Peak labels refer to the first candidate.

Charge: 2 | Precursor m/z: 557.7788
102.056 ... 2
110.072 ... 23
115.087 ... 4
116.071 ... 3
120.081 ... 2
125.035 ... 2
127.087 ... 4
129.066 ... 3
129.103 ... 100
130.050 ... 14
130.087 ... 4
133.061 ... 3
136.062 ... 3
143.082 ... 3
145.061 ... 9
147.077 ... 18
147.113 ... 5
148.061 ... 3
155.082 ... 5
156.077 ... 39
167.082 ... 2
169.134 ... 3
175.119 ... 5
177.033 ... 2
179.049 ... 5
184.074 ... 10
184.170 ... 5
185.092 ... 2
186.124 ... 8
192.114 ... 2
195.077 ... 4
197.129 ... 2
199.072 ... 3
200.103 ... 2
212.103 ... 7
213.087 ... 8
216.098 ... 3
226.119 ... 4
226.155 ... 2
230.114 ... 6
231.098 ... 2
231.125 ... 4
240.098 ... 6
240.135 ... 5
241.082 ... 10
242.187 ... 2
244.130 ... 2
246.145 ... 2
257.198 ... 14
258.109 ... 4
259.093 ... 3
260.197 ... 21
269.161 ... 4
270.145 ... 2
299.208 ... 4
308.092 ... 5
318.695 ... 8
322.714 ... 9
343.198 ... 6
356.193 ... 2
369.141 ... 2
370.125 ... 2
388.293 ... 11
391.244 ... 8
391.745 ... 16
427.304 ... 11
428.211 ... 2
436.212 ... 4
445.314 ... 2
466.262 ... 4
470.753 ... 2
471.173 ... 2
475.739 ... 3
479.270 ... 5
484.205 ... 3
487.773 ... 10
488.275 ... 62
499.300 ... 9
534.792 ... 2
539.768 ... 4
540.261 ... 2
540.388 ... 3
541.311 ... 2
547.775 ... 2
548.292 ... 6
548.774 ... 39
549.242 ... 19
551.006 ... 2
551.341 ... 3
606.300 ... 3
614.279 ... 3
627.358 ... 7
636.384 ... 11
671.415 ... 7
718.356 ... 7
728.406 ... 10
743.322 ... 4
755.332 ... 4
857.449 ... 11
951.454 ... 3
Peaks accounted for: 147.077 [y1 +Q] | 246.145 [y2 +V] | 343.198 [y3 +P] | 499.300 [y4 +R] | 627.358 [y5 +Q] | 728.406 [y6 +T] | 857.449 [y7 +E] | 258.109 [b2 +QE] | 129.066 [y1-H2O] | 130.050 [y1-NH3] | 356.193 [y6-NH3++] | 240.098 [b2-H2O] | 241.082 [b2-NH3] | 369.141 [b3-H2O] | 370.125 [b3-NH3] | 471.173 [b4-NH3] | 755.332 [b6-NH3] | 951.454 [b8-NH3] | 475.739 [b8-H2O++] | 230.114 [a2] | 548.774 [prec-H2O++] | 102.056 [imm. E]
Sequences that fit:
  QEETQRPVQ (almost certain, 99%)
Modified residues: none
Molecular formula: C45H75N15O18
Share of listed intensity explained: 22%
Bond coverage: 7 of 8
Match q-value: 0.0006
From protein: EH domain-containing protein 3 (Ehd3, Q9QXY6)
Residues: 399-407
Protein's organism: Mus musculus

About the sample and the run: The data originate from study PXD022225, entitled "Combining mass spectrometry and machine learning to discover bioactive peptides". The sample was obtained from Mus musculus. Was there a digestion step? No, the peptides were measured without protease treatment. Fragmentation: HCD.